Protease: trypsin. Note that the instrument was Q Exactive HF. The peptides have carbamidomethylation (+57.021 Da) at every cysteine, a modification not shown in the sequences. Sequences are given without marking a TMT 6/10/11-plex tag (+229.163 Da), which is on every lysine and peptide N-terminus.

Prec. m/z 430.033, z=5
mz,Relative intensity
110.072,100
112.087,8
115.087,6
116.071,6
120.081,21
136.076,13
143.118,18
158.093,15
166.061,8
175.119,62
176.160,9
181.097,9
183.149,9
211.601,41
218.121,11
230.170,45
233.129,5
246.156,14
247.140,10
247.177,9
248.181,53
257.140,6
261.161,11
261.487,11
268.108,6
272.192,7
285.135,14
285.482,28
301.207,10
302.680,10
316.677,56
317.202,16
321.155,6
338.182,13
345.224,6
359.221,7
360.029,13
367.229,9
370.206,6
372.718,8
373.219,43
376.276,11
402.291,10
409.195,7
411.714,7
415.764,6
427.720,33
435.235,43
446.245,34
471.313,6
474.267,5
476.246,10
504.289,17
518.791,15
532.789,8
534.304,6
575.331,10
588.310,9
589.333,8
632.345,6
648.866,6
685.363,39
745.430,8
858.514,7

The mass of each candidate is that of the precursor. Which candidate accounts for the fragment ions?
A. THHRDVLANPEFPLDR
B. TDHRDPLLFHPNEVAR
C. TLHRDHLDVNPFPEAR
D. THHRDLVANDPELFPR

Select B (TDHRDPLLFHPNEVAR). Matching b and y ions: 1 for A, 15 for B, 2 for C and 1 for D.

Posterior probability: 99%
What each peak is:
110.072,H immonium
112.087,R-NH3 immonium
120.081,F immonium
158.093,y1-NH3+
175.119,y1+
230.170,whole tag
246.156,y2+
247.140,b4+++
285.482,b5+++
345.224,y3+
370.206,b4++
409.195,internal DHR
411.714,y7++
427.720,b5++
446.245,b2+
474.267,y4+
476.246,b6++
532.789,b7++
588.310,y5+
589.333,b8++
685.363,y6+
Probable co-eluting peptide: HHQLLPTEVPYR (4+), giving y2+ 338.182, y3+ 435.235, b2+ 504.289, y4+ 534.304, b3+ 632.345, b4+ 745.430, b5+ 858.514